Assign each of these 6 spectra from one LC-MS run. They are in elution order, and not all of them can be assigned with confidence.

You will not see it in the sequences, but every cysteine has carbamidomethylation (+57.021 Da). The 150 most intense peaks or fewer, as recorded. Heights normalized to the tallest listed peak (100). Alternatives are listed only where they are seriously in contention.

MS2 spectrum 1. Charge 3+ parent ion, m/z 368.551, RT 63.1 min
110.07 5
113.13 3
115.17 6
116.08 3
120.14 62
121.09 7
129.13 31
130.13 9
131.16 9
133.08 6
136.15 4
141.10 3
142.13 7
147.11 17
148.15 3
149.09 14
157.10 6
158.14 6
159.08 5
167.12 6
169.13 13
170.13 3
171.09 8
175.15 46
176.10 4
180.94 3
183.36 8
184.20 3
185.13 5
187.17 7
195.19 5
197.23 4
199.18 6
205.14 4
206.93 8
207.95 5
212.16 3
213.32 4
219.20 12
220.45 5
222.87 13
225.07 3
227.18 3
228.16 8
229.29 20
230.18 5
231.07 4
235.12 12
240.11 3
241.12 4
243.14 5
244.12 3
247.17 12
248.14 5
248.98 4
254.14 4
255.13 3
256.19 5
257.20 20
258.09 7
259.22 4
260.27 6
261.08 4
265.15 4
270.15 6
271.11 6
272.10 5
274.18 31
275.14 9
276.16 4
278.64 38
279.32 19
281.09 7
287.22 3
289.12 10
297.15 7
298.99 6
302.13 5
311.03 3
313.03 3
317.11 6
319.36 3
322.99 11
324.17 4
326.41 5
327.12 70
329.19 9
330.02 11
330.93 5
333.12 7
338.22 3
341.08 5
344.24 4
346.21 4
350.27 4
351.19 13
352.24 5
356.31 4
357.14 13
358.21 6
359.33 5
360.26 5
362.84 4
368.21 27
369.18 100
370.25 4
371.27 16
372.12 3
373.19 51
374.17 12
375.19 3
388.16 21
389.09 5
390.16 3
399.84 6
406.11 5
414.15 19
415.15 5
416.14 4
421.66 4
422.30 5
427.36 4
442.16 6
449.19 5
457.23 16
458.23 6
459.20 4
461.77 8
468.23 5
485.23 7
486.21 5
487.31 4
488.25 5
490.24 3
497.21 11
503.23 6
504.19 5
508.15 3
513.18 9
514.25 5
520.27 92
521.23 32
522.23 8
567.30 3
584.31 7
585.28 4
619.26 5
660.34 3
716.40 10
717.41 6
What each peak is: 175.15 -> y1 +R; 274.18 -> y2 +V; 373.19 -> y3 +V; 520.27 -> y4 +F; 716.40 -> y6 +PV; 228.16 -> b2 +VK; 388.16 -> b3 +C; 485.23 -> b4 +P; 584.31 -> b5 +V; 357.14 -> b6-H2O++; 120.14 -> F immonium; 374.17 -> y3 M+1; 389.09 -> b3 M+1; 521.23 -> y4 M+1
Candidate peptides:
1. VKCPVFVVR	good
Mods: only the fixed ones; Cleavages seen: 7 of 8; Source protein: pre-mRNA 3' end processing protein WDR33 (Wdr33, Q8K4P0); Protein positions: 118-126; Precursor neutral mass: 1102.631 Da

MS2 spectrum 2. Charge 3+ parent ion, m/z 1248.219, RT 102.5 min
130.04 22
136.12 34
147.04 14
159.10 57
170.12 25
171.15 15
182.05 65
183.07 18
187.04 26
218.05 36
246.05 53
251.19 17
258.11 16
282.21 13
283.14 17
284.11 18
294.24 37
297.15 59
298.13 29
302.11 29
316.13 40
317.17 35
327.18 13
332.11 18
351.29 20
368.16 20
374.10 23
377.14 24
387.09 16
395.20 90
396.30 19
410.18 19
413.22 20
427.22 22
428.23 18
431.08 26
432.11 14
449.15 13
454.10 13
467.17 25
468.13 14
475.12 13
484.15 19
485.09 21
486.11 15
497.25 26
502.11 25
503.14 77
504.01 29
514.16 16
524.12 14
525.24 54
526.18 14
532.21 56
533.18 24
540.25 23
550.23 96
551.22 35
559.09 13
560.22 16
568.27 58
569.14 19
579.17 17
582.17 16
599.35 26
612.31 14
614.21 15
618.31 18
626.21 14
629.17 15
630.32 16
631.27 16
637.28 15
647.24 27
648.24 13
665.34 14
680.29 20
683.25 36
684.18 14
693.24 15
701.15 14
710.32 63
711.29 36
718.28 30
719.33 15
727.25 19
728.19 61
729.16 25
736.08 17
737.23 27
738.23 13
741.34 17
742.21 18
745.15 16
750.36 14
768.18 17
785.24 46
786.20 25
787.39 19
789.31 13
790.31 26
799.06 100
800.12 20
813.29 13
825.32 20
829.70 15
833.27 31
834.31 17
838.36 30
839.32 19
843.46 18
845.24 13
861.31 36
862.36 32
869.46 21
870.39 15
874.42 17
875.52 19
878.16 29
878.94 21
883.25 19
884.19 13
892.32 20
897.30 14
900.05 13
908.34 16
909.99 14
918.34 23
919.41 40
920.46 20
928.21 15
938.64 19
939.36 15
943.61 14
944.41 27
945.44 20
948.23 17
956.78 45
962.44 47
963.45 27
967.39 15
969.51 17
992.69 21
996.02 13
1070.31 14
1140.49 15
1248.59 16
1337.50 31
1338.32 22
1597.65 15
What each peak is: 182.05 -> y1 +Y; 297.15 -> y2 +D; 368.16 -> y3 +A; 497.25 -> y4 +E; 683.25 -> y5 +W; 1337.50 -> y25++; 246.05 -> b2 +NM; 374.10 -> b4 +AG; 503.14 -> b5 +E; 728.19 -> b8 +PGA; 785.24 -> b9 +G; 582.17 -> b6-H2O; 218.05 -> a2; 136.12 -> Y immonium; 159.10 -> W immonium; 504.01 -> b5 M+1; 684.18 -> y5 M+1; 729.16 -> b8 M+1; 786.20 -> b9 M+1
Candidate peptides:
1. NMAGEPGAGPSTPPVTPPSQDGQKEAGGLSEDWEADY	good
Mods: none; Cleavages seen: 11 of 36; Source protein: piRNA-mediated silencing protein C19orf84 homolog (Gm52993, H3BKT1); Protein positions: 149-185; Precursor neutral mass: 3741.635 Da

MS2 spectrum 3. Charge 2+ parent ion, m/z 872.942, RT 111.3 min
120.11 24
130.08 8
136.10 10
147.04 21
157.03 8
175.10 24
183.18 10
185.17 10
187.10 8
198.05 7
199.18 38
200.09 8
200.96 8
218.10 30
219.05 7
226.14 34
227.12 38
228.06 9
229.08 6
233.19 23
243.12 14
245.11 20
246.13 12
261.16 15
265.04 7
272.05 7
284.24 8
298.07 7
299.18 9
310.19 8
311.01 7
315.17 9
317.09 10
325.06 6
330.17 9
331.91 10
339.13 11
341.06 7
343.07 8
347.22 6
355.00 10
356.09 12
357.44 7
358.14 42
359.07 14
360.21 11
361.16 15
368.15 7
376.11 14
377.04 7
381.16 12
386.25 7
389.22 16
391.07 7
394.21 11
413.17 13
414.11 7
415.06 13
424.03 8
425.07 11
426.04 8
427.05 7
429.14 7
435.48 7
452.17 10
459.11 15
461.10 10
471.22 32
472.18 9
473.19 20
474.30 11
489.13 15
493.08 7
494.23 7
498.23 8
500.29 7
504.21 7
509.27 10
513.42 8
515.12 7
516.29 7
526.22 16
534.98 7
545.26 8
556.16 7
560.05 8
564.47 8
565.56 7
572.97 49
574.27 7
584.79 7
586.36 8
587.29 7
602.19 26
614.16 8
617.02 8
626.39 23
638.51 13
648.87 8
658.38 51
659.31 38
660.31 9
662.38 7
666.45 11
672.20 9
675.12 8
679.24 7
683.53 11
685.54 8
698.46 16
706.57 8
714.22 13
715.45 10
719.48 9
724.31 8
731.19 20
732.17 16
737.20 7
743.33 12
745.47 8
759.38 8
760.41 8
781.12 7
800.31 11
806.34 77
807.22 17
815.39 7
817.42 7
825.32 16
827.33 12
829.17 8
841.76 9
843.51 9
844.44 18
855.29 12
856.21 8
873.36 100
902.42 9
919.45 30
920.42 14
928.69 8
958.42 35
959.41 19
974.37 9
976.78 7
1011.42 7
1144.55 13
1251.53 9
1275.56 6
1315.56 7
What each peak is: none made
Candidate peptides: unassigned
Precursor neutral mass: 1743.869 Da

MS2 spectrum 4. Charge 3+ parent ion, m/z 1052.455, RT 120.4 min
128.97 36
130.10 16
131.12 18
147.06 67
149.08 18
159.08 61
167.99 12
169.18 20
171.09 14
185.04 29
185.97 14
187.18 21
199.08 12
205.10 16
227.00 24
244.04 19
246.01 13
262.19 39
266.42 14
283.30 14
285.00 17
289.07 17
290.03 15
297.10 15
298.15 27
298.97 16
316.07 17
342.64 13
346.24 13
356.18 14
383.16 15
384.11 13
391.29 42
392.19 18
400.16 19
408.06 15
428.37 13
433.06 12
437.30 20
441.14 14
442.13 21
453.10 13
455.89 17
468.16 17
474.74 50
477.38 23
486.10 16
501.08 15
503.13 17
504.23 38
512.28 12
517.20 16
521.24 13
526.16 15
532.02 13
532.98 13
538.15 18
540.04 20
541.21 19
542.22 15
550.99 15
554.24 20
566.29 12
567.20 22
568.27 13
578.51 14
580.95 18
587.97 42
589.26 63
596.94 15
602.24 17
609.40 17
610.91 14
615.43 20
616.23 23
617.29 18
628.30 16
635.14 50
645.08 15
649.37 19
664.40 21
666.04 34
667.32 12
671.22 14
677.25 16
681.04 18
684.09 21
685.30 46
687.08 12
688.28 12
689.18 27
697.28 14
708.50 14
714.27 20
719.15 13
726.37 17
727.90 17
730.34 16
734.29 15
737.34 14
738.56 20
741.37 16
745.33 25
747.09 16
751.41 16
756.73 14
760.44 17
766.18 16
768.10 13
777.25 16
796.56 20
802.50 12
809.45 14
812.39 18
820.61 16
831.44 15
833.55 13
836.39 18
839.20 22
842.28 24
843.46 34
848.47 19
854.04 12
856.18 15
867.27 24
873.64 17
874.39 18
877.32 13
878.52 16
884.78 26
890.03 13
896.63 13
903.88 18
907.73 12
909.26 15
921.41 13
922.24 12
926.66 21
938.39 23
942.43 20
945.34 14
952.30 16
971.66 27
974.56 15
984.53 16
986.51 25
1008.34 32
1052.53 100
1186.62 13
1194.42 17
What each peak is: none made
Candidate peptides: no confident match
Precursor neutral mass: 3154.343 Da

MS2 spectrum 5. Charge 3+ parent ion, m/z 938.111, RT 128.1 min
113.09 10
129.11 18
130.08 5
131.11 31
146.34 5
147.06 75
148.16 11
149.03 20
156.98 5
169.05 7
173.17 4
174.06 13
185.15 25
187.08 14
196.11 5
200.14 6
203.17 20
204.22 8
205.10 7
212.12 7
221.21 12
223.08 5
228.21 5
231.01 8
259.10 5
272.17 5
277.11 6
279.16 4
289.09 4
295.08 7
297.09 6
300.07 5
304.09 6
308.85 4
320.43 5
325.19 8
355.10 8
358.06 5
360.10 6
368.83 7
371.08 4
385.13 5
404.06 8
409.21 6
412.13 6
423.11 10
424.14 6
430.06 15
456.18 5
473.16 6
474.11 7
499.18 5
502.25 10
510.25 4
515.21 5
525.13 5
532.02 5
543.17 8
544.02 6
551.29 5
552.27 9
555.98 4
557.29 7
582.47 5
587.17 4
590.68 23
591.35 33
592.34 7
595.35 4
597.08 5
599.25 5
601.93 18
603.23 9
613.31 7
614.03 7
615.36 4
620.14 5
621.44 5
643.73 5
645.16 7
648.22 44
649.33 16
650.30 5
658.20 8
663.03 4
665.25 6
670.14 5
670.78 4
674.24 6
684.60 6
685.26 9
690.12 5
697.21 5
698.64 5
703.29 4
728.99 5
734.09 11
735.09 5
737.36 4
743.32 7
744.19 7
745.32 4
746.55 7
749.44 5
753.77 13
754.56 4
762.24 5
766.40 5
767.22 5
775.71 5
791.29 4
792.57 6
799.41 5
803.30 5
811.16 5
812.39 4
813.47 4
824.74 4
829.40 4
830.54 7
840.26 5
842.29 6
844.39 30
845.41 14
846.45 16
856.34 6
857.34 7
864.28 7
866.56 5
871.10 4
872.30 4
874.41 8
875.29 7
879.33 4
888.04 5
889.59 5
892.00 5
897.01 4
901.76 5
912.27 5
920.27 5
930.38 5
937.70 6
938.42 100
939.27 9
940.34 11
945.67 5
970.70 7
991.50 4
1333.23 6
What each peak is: none made
Candidate peptides: no confident match
Precursor neutral mass: 2811.311 Da

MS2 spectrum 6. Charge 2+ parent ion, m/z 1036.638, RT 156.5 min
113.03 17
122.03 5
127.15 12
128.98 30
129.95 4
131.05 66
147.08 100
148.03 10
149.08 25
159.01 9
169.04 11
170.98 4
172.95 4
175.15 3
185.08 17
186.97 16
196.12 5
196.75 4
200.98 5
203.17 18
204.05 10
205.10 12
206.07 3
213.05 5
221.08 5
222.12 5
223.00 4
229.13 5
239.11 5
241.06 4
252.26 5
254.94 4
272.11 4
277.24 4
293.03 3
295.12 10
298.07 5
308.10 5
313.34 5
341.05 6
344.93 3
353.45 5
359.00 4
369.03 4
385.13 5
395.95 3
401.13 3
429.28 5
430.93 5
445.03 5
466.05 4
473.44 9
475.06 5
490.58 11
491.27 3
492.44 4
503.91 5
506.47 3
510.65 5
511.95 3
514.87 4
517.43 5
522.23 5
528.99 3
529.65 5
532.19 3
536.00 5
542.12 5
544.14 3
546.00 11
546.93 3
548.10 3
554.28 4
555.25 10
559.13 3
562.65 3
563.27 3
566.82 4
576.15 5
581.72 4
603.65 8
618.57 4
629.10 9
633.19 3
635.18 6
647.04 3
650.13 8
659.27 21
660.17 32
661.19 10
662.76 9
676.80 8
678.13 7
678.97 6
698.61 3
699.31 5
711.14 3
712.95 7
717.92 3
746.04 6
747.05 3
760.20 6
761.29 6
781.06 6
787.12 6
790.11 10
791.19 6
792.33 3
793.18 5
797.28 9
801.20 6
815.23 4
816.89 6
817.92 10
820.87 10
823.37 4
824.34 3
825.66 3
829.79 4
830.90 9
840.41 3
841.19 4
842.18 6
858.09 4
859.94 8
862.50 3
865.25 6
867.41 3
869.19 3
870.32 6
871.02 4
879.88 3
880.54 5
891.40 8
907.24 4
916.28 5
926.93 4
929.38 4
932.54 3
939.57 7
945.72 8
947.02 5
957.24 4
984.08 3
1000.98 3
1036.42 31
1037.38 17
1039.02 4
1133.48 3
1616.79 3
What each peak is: none made
Candidate peptides: no peptide assigned
Precursor neutral mass: 2071.261 Da

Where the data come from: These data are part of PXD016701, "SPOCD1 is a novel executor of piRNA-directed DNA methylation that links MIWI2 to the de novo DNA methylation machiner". Derived from Mus musculus. The study asks how the piRNA-guided protein MIWI2 directs de novo DNA methylation of young transposable elements in male foetal germ cells. Anti-HA affinity purifications from foetal testes of mice carrying HA-tagged SPOCD1 were compared with the same purification from wild-type testes to find SPOCD1-associated proteins, with lysates treated with benzonase. Sample details: material: foetal testis; time: embryonic day 16.5; genotype: Spocd1 HA-tagged (Spocd1HA/+); treatment: benzonase; extract: anti-HA immunoprecipitation. The enzyme used for digestion was trypsin. MS/MS on Orbitrap Fusion Lumos, fragmentation by HCD. Fragments were measured at unit resolution, so match them within 0.5 m/z.